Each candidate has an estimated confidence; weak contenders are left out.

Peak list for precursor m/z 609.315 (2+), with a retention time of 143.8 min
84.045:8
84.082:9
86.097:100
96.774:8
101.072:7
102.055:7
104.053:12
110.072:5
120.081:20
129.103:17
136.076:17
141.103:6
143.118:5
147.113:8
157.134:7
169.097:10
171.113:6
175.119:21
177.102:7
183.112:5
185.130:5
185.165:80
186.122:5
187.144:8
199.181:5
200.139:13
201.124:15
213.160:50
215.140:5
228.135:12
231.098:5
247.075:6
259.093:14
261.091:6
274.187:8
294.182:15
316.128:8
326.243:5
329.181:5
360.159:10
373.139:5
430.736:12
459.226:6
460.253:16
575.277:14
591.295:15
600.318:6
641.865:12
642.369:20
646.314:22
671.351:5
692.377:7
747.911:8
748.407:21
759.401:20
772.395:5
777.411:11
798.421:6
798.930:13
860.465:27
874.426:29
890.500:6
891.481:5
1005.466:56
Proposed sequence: VIMDLADGEVR
Confidence: almost certain, 99%
PTMs: none | Calculated monoisotopic mass: 1216.6122 Da | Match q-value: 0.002 | Order not fixed by the main ion series: V1-I2, G8-E9
What each peak is: {"immonium E-H2O": 84.045, "immonium L/I": 86.097, "immonium E": 102.055, "immonium M": 104.053, "int(LA-CO)": 157.134, "y1": 175.119, "int(LA)": 185.130, "a2": 185.165, "b2": 213.160, "int(MD)": 247.075, "y2": 274.187, "int(IMD)": 360.159, "b4": 459.226, "y4": 460.253, "y5": 575.277, "y6": 646.314, "y7": 759.401, "y8": 874.426, "y9": 1005.466}

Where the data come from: Cleaved with trypsin. Mass spectrometer Q Exactive, fragmentation HCD.